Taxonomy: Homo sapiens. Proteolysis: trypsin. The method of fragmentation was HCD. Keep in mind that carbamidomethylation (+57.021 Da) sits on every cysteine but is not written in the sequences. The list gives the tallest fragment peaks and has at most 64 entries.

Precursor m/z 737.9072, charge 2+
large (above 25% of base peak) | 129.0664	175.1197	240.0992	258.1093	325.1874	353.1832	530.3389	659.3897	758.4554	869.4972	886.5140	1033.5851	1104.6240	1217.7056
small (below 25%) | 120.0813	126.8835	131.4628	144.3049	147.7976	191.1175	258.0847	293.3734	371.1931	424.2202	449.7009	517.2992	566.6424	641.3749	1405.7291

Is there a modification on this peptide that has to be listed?
The answer is no.

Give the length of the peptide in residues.
It has 12 residues.

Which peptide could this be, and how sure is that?
EQLAFQVEQVKR - almost certain, 99%

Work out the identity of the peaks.
m/z 1033.5851: y8
m/z 1104.6240: y9
m/z 258.1093: b2
m/z 353.1832: b3-H2O
m/z 240.0992: b2-H2O
m/z 659.3897: y5
m/z 758.4554: y6
m/z 886.5140: y7
m/z 1217.7056: y10
m/z 175.1197: y1
m/z 530.3389: y4
m/z 424.2202: b4-H2O
m/z 641.3749: y5-H2O
m/z 517.2992: y8^2
m/z 120.0813: imm F
m/z 371.1931: b3